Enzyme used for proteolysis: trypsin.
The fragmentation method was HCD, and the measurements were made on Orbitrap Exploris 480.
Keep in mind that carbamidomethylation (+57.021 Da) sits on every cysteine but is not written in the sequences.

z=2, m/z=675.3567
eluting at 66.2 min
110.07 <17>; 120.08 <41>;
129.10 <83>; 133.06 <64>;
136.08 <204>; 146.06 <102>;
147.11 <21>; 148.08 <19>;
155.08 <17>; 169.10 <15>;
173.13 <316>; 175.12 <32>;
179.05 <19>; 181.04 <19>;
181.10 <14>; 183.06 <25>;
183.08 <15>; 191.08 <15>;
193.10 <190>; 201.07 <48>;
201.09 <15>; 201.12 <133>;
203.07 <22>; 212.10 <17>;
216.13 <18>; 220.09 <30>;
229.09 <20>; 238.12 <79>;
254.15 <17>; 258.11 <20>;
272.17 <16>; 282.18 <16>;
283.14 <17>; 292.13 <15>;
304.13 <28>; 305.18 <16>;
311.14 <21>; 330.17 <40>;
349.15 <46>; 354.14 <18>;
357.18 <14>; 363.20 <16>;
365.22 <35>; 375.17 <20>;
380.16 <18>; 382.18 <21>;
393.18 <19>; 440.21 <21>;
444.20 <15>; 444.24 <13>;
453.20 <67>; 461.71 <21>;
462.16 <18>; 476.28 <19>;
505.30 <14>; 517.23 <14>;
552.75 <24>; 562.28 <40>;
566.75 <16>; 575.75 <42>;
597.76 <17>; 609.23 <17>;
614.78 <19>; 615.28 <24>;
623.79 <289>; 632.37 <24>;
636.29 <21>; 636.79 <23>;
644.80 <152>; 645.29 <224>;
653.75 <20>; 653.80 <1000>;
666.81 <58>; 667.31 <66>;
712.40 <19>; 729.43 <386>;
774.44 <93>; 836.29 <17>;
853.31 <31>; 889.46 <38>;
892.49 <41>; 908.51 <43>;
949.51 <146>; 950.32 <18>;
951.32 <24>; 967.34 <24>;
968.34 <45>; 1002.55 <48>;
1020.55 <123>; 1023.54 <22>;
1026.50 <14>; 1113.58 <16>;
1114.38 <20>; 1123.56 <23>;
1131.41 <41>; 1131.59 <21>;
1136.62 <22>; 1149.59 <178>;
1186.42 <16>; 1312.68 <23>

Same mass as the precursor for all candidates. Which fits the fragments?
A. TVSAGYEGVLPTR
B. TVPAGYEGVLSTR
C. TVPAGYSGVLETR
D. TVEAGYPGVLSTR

D, namely TVEAGYPGVLSTR.

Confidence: 0.99
Fragment assignments: 136.08: immonium Y; 173.13: a(2); 175.12: y(1); 201.12: b(2); 254.15: internal PGV; 258.11: internal EAG; 292.13: internal AGY; 330.17: b(3); 357.18: internal VEAG; 363.20: y(3); 365.22: y(7)(2+); 375.17: internal GYPG; 440.21: b(5)-18; 476.28: y(4); 632.37: y(6); 712.40: y(7)-17; 729.43: y(7); 892.49: y(8); 949.51: y(9); 1002.55: y(10)-18; 1020.55: y(10); 1131.59: y(11)-18; 1149.59: y(11)